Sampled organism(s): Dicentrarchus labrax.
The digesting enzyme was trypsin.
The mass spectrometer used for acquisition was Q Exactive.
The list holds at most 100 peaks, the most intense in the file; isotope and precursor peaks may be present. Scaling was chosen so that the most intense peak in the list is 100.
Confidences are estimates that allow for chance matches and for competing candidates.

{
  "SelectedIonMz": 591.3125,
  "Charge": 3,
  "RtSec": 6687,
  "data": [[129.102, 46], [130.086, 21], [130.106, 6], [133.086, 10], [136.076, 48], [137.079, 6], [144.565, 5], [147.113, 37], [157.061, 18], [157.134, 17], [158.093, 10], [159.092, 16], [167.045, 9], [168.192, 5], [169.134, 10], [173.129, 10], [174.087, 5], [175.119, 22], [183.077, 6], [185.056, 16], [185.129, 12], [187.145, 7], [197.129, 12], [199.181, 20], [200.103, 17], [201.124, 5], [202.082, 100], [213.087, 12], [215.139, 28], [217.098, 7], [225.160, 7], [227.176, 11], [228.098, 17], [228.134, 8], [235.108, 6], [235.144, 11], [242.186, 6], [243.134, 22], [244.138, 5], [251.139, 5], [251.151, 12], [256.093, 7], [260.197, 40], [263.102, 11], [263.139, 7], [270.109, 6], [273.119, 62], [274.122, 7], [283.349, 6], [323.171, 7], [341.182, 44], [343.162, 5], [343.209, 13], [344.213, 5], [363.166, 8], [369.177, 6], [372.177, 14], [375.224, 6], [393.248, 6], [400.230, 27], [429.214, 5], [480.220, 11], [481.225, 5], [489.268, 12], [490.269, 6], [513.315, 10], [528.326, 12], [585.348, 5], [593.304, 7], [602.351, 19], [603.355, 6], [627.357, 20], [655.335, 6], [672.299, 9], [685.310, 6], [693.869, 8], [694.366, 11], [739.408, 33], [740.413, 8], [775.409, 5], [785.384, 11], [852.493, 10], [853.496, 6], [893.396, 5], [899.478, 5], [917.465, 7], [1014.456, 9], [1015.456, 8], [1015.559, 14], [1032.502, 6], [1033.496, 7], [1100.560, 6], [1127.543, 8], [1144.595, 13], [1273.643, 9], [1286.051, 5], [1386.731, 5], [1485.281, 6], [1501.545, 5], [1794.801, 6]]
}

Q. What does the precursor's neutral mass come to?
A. 1770.916 Da, the result of (m/z minus 1.00728) times 3.

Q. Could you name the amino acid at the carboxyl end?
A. It is lysine (K).

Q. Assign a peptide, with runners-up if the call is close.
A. SNAIIEEYLHINDLK, near certain

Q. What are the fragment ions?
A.
  147.113 y1
  260.197 y2
  375.224 y3
  489.268 y4
  602.351 y5
  739.408 y6
  852.493 y7
  1015.559 y8
  1144.595 y9
  1273.643 y10
  1386.731 y11
  693.869 y11^2
  202.082 b2
  273.119 b3
  129.102 y1-H2O
  130.086 y1-NH3
  242.186 y2-H2O
  185.056 b2-NH3
  256.093 b3-NH3
  369.177 b4-NH3
  174.087 a2
  343.162 int IND
  372.177 int IEE
  480.220 int HIND
  136.076 immonium Y
  130.106 y1-H2O M+1
  137.079 immonium Y M+1
  274.122 b3 M+1
  481.225 int HIND M+1
  490.269 y4 M+1
  603.355 y5 M+1
  694.366 y11^2 M+1
  740.413 y6 M+1
  853.496 y7 M+1

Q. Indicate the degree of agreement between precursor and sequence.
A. The calculated value is m/z 591.3123, and the resulting error is +0.3 ppm.

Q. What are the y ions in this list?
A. y1, y2, y3, y4, y5, y6, y7, y8, y9, y10 and y11.